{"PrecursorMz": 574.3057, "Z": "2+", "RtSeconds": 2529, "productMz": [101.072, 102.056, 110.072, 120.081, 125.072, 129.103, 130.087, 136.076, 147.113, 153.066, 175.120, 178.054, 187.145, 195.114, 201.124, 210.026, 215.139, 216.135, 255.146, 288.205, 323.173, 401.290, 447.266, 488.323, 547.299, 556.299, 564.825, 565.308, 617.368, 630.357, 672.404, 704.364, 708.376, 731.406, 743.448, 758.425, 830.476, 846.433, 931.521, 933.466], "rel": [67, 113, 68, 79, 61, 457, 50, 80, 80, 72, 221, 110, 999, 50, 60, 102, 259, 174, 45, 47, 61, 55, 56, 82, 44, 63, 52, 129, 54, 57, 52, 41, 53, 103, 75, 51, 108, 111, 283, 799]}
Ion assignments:
  175.120 y1
  288.205 y2
  401.290 y3
  488.323 y4
  617.368 y5
  731.406 y6
  846.433 y7
  933.466 y8
  215.139 b2
  187.145 a2
  201.124 int. LS
  102.056 immonium E
Match: TLSDNESLLR [99%]
Mods: none | Molecular formula: C47H82N14O19 | Calculated monoisotopic mass: 1146.5881 Da | Precursor mass error: +7.6 ppm | Cleavages seen: 8 of 9 | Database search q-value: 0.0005 | From protein: 3-oxoacyl-[acyl-carrier-protein] synthase 2 (fabF, A0ABT6TWH7) | Position in protein: 112-121

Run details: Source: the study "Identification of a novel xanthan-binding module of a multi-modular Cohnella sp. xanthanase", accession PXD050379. Source organism: Cohnella sp. Culture supernatants in LDS buffer, short NuPAGE run, in-gel trypsin digestion; nanoLC C18 110 min gradient on Q Exactive HF-X, positive DDA HCD; MaxQuant LFQ. Conditions of this sample: strain: 56 VKM B-36720; genome: JAZDQE000000000; material: culture supernatant (secretome); extract: in-gel tryptic digest. For digestion, trypsin was used. Fragmentation was carried out by HCD.